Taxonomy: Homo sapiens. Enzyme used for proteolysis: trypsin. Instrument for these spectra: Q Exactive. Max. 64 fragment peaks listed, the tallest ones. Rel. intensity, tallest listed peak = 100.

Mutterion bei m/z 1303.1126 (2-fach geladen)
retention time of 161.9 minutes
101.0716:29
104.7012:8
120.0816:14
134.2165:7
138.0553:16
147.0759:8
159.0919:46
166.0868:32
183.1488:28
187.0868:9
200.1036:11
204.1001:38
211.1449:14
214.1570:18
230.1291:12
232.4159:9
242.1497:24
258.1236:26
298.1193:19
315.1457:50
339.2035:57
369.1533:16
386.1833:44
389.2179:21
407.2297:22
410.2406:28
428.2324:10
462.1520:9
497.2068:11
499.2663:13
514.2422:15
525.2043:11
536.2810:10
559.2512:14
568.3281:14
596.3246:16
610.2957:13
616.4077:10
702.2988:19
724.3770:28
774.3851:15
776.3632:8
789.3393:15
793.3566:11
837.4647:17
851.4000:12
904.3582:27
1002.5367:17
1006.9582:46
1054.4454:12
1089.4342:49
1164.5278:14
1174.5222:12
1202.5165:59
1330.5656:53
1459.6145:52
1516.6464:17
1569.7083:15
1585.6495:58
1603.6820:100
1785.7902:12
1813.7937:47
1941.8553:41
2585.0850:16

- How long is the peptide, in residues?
  The peptide is 23 residues long.

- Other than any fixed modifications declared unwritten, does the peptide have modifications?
  Yes. To be listed: carbamidomethylation on C3.

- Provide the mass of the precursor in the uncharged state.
  Neutral mass: 2604.211 Da; formula: (m/z − 1.00728) × 2.

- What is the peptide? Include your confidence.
  YLC[Carbamidomethyl]GAHSDGQLQEGSPIQAWQLF
Certainty: confident

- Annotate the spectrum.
  - 101.0716: imm. Q
- 120.0816: imm. F
- 159.0919: imm. W
- 166.0868: y1
- 183.1488: internal PI-CO
- 200.1036: internal QA
- 211.1449: internal PI
- 230.1291: internal AW-CO
- 242.1497: internal QL
- 258.1236: internal AW
- 315.1457: internal WQ
- 339.2035: internal PIQ
- 386.1833: internal QAW
- 389.2179: y3-H2O
- 407.2297: y3
- 410.2406: internal PIQA
- 499.2663: internal IQAW
- 514.2422: internal QAWQ
- 702.2988: b6
- 724.3770: internal PIQAWQ
- 789.3393: b7
- 904.3582: b8
- 1002.5367: y8
- 1006.9582: b19++
- 1089.4342: b10
- 1174.5222: a11
- 1202.5165: b11
- 1330.5656: b12
- 1459.6145: b13
- 1516.6464: b14
- 1585.6495: b15-H2O
- 1603.6820: b15
- 1813.7937: b17
- 1941.8553: b18

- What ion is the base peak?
  m/z 1603.6820: b15, the first 15 residues (YLCGAHSDGQLQEGS), charge 1+.

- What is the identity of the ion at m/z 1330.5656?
  The ion at m/z 1330.5656 is b12, corresponding to the first 12 residues (YLCGAHSDGQLQ), charge 1+.

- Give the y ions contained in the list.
  y1, y3 and y8.

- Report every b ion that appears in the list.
  b6, b7, b8, b10, b11, b12, b13, b14, b15, b17, b18 and b19.